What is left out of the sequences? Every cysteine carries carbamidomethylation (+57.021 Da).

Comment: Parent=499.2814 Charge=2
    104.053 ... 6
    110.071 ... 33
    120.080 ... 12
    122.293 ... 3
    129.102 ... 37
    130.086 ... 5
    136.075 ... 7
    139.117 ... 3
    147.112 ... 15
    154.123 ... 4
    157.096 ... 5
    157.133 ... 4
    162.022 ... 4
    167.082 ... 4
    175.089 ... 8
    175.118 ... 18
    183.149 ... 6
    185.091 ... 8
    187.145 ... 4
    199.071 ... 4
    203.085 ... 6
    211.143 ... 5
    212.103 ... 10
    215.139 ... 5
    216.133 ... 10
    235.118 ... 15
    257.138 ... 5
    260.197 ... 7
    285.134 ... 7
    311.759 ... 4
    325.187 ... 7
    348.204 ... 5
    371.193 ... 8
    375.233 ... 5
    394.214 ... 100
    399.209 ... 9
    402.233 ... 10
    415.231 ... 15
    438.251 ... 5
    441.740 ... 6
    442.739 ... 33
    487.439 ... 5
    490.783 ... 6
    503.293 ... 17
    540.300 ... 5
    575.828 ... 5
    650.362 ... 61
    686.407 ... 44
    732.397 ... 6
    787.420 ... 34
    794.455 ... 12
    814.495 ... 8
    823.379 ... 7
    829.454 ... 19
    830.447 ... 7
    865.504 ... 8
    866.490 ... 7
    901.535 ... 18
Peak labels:
110.071  imm H
120.080  imm F
175.118  y(1)
183.149  a(2)
211.143  b(2)
235.118  PH internal
257.138  HF-CO internal
285.134  HF internal
348.204  b(3)
375.233  y(3)
394.214  y(6)(2+)
442.739  y(7)(2+)
503.293  y(4)
650.362  y(5)
787.420  y(6)
Top candidate: LPHFQLSR [99%]
Share of listed intensity explained: 48% | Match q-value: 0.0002 | Organism: Homo sapiens

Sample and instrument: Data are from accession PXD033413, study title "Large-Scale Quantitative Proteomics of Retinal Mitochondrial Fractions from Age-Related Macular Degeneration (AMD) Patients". Species of origin: Homo sapiens. Conditions of this sample: material: retinal pigment epithelium, organelle-enriched fraction; clinical group: no AMD (Minnesota Grading System stage 1). For digestion, trypsin was used. Acquisition instrument: Orbitrap Fusion Lumos.